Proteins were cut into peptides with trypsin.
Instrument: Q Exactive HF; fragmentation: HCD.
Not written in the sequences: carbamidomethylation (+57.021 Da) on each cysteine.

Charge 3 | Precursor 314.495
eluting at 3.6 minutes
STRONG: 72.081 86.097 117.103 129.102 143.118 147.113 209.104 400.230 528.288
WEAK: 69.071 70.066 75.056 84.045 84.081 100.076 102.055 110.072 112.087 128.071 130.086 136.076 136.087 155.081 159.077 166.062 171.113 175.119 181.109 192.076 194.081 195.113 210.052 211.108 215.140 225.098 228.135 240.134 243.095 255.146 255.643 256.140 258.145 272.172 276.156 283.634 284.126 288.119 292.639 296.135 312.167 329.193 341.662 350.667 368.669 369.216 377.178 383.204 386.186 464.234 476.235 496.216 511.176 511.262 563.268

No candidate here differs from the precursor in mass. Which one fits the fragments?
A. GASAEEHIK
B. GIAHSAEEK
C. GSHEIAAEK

B

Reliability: very high
Peak annotations:
ion	m/z
y1	147.113
y2	276.156
y4	476.235
y5	563.268
y6(2+)	350.667
y7(2+)	386.186
b2	171.113
y1-H2O	129.102
y1-NH3	130.086
y2-H2O	258.145
y6-H2O(2+)	341.662
y7-H2O(2+)	377.178
a2	143.118
int. SAE	288.119
int. AHS	296.135
Imm-E-H2O	84.045
Imm-K-NH3	84.081
Imm-L/I	86.097
Imm-E	102.055
Imm-H	110.072